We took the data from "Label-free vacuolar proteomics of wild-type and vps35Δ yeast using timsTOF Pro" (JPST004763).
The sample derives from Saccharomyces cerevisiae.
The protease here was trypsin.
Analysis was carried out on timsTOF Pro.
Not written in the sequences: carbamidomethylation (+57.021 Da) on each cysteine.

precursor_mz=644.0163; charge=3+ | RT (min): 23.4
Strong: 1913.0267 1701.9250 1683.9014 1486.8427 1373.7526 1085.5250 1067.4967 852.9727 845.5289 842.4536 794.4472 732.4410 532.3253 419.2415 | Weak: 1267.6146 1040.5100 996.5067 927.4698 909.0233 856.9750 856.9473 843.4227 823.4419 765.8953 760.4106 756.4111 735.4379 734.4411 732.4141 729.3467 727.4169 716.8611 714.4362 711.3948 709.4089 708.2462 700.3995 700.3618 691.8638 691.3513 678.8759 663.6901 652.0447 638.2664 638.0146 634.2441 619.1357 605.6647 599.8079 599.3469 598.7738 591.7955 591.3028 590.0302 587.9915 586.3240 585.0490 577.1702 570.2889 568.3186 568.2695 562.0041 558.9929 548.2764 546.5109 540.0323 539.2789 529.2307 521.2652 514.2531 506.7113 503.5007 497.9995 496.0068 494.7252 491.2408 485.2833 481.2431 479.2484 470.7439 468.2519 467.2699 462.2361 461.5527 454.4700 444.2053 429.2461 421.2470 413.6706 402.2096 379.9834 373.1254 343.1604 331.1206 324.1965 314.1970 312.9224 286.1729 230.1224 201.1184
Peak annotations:
1701.9250 → y(14)
1683.9014 → y(14)-H2O
732.4410 → y(6)
842.4536 → y(14)-H2O++
1486.8427 → y(12)
419.2415 → y(3)
1373.7526 → y(11)
1067.4967 → b(9)-H2O
794.4472 → y(13)++
532.3253 → y(4)
845.5289 → y(7)
1085.5250 → b(9)
1267.6146 → b(11)-H2O
444.2053 → b(4)
343.1604 → b(3)
539.2789 → b(5)-H2O
691.3513 → b(12)-NH3++
485.2833 → internal NTIR
402.2096 → y(3)-NH3
638.0146 → p-H2O+++
678.8759 → y(11)-NH3++
599.8079 → b(10)++
756.4111 → b(13)++
714.4362 → y(6)-H2O
Sequence: DINTIRENELSLLLMR
Confidence: 0.99
Bonds covered: 8 of 15; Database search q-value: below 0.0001; Protein match: ATP-dependent bile acid permease (YBT1, P32386); Organism: Saccharomyces cerevisiae; Precursor neutral mass: 1929.027 Da; Order not fixed by the main ion series: D1-I2, R6-E9, S11-L12, L14-R16